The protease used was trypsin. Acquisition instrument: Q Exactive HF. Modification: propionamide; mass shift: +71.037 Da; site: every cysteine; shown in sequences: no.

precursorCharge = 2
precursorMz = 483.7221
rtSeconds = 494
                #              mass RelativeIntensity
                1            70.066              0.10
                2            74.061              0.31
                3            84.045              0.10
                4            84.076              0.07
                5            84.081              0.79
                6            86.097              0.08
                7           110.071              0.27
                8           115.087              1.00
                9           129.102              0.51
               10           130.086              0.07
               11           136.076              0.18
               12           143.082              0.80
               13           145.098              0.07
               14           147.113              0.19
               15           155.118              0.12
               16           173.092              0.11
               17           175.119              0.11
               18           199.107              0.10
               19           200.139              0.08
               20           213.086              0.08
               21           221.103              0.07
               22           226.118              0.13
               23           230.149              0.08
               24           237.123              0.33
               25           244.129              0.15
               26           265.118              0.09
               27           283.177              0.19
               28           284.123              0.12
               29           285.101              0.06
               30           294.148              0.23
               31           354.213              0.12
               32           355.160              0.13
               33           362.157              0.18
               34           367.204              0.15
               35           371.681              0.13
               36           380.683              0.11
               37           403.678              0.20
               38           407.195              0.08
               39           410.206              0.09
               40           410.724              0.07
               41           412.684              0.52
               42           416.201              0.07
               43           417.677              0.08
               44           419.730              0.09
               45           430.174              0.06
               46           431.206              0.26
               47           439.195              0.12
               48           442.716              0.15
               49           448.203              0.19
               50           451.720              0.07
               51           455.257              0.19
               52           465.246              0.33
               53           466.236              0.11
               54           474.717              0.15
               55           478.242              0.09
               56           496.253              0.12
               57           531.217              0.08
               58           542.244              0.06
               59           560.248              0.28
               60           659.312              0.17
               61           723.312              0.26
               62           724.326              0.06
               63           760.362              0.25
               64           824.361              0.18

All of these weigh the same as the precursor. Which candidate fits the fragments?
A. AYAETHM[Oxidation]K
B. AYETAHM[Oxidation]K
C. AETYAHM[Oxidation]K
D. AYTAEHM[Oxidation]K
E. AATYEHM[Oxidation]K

E, peptide AATYEHM[Oxidation]K.

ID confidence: very high
Marked peaks:
y1	147.113
y2	294.148
y3	431.206
y4	560.248
y5	723.312
y5^2+	362.157
y6	824.361
y6^2+	412.684
y7^2+	448.203
b2	143.082
b3	244.129
b4	407.195
y1-H2O	129.102
y1-NH3	130.086
y2-CH4SO	230.149
y4-CH4SO	496.253
y4-H2O	542.244
y5-CH4SO	659.312
y6-CH4SO	760.362
y6-CH4SO^2+	380.683
y6-H2O^2+	403.678
y7-CH4SO^2+	416.201
y7-H2O^2+	439.195
b3-H2O	226.118
a2	115.087
precursor-CH4SO^2+	451.720
precursor-H2O^2+	474.717
internal-AT-CO	145.098
internal-AT	173.092
internal-TY-CO	237.123
internal-TY	265.118
internal-HM[Oxidation]	285.101
internal-YEH	430.174
internal-TYEH	531.217
T immonium	74.061
E-H2O immonium	84.045
K-NH3 immonium	84.081
H immonium	110.071
Y immonium	136.076